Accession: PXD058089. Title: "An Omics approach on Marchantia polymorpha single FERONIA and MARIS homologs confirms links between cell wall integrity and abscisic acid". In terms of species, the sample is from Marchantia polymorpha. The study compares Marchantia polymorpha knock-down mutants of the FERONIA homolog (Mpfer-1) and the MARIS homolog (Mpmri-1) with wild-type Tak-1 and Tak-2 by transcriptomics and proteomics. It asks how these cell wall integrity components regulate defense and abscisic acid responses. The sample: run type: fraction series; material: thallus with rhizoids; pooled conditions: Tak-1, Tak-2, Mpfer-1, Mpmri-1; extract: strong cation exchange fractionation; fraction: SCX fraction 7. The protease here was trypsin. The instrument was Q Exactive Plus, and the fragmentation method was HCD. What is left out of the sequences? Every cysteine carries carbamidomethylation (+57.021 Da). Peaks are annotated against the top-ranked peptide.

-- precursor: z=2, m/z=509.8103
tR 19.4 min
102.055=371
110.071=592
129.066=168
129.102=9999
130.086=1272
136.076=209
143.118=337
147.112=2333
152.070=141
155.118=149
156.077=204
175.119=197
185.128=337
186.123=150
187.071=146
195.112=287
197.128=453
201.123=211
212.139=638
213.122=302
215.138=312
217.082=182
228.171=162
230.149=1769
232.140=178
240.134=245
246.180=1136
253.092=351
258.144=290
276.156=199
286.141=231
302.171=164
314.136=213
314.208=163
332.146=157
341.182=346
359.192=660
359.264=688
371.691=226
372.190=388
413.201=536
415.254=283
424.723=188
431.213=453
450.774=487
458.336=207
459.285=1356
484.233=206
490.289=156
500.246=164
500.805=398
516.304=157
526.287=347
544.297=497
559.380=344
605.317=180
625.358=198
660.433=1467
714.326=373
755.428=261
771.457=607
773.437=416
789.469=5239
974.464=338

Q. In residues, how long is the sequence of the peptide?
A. It has 9 residues.

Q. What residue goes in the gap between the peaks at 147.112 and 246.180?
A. The step is 99.068; valine (V) has residue mass 99.068 and matches it.

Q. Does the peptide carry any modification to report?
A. None to report.

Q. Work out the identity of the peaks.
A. imm E at 102.055, y1-H2O at 129.102, y1-NH3 at 130.086, y1 at 147.112, internal TV at 201.123, b2-H2O at 212.139, b2-NH3 at 213.122, y2-H2O at 228.171, b2 at 230.149, internal KE-H2O at 240.134, y2 at 246.180, internal KE at 258.144, internal TTV at 302.171, internal ETT-H2O at 314.136, internal TVL at 314.208, internal ETT at 332.146, b3-H2O at 341.182, b3 at 359.192, y3 at 359.264, internal TTVL at 415.254, internal ETTV at 431.213, y8-NH3 2+ at 450.774, y4 at 458.336, y8 2+ at 459.285, precursor-H2O 2+ at 500.805, y5 at 559.380, y6 at 660.433, b7-H2O at 755.428, y7-H2O at 771.457, b7 at 773.437, y7 at 789.469

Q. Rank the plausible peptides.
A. TKETTVLVK
ID confidence: near certain